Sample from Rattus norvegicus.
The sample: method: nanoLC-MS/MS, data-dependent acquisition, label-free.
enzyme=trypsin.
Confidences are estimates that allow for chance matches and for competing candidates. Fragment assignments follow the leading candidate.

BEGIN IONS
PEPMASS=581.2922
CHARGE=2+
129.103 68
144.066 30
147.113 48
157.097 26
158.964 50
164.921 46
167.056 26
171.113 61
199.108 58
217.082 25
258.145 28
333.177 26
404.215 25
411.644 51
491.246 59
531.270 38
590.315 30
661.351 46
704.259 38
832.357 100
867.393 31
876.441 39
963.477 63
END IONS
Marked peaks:
147.113  y1 +K
333.177  y3 +GE
404.215  y4 +A
491.246  y5 +S
590.315  y6 +V
661.351  y7 +A
876.441  y9 +SQ
963.477  y10 +S
199.108  b2 +TP
129.103  y1-H2O
171.113  a2
258.145  a3
Peptide candidates:
1. TPSSQAVSAGEK, 0.99
Monoisotopic mass: 1160.5673 Da | Matched intensity: 54% | Termini: one end was not made by the enzyme | Residues whose order the peaks leave open: T1-P2, S4-Q5, G10-E11